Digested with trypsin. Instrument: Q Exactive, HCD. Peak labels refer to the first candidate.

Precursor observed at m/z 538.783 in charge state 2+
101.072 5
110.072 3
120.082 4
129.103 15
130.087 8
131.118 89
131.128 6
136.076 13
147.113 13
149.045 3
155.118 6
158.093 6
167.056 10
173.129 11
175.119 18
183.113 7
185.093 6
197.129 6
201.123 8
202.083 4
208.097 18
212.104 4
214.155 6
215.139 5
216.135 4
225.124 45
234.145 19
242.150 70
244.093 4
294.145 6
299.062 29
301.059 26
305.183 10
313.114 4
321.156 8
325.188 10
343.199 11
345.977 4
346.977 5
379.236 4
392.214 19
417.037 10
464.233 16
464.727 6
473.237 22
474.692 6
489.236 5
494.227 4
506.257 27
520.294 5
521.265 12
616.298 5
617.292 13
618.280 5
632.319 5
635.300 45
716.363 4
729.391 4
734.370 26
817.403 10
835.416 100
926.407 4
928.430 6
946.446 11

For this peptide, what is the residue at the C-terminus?
It is lysine (K).

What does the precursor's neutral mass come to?
1075.551 Da, the result of (m/z minus 1.00728) times 2.

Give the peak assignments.
ion	m/z
immonium Q	101.072
y1-H2O	129.103
y1-NH3	130.087
y1	147.113
internal TV-CO	173.129
internal TV-H2O	183.113
internal TV	201.123
internal NS	202.083
a2	214.155
y2-H2O	216.135
b2-NH3	225.124
y2	234.145
b2	242.150
internal EN	244.093
y3	305.183
b3-H2O	325.188
b3	343.199
y4	392.214
y9-H2O++	473.237
y5	506.257
y6-H2O	617.292
y6	635.300
y7-H2O	716.363
y7	734.370
y8-H2O	817.403
y8	835.416
y9-NH3	946.446

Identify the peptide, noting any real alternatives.
LQTVENSASK
Match confidence: 99%

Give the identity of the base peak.
The ion observed at m/z 835.416 is y8. It represents the last 8 residues (TVENSASK), charge 1+.

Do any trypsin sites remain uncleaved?
Count: 0.

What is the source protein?
Olfactomedin-4 (LOC106573648, A0A1S3MMF4), residues 42 to 51.

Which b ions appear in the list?
b2 and b3.